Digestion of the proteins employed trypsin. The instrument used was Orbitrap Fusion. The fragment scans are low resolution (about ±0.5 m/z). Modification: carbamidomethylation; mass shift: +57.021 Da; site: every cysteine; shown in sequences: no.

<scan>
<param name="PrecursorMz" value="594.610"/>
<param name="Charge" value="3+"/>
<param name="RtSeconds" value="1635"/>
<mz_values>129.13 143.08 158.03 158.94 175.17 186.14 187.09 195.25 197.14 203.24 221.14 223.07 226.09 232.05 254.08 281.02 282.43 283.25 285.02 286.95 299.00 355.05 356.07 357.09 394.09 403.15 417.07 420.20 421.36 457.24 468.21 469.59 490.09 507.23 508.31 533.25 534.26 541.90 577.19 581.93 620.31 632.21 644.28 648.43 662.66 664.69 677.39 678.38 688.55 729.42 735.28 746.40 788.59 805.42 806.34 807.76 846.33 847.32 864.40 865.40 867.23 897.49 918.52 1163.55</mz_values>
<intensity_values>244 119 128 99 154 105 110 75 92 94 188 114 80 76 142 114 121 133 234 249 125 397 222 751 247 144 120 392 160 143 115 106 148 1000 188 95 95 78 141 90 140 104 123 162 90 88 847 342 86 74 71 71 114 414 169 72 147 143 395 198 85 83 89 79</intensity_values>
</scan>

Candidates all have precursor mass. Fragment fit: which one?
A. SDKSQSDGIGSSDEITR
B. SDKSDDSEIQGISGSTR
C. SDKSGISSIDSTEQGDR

SDKSDDSEIQGISGSTR (B). Number of matched b and y ions: 8 for A, 15 for B and 3 for C.

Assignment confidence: confident, 99%
Identified fragments: 175.17 [y1], 203.24 [b2], 403.15 [y8 2+ or y4-NH3], 420.20 [y4], 507.23 [y5], 508.31 [y5 M+1], 533.25 [b5], 581.93 [b11 2+], 620.31 [y6 or a6], 677.39 [y7], 678.38 [y7 M+1], 735.28 [b7], 805.42 [y8], 806.34 [y8 M+1], 846.33 [b8-H2O], 864.40 [b8], 865.40 [b8 M+1], 918.52 [y9]